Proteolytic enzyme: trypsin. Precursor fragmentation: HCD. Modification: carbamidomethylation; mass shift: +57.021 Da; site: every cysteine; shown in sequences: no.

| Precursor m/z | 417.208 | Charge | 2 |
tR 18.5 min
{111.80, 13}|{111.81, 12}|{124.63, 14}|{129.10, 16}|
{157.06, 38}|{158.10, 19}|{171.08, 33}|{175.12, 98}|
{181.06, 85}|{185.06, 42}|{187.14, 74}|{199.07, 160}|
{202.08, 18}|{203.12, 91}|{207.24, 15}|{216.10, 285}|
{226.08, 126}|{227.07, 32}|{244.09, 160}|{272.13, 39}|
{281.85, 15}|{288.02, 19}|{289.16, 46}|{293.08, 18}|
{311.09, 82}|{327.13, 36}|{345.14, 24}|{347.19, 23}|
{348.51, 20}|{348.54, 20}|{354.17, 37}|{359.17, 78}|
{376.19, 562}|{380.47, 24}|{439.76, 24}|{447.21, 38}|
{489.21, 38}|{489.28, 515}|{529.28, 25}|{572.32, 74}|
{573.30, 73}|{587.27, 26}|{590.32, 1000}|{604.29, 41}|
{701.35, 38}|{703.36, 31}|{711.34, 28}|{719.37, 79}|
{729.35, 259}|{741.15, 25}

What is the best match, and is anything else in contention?
NETLSNR
ID confidence: 99%

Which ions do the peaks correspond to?
y1 = 175.12, int(SN) = 202.08, a2 = 216.10, b2-H2O = 226.08, b2-NH3 = 227.07, b2 = 244.09, y2-NH3 = 272.13, y2 = 289.16, b3-H2O = 327.13, b3 = 345.14, y3-NH3 = 359.17, y3 = 376.19, y4 = 489.28, y5-H2O = 572.32, y5 = 590.32, y6-H2O = 701.35, y6 = 719.37

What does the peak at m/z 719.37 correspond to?
m/z 719.37 is due to y6, that is, the last 6 residues (ETLSNR), charge 1+.

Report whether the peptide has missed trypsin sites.
It has none.

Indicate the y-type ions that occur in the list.
y1, y2, y3, y4, y5 and y6.

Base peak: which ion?
mz=590.32; ion=y5; description=the last 5 residues (TLSNR), charge 1+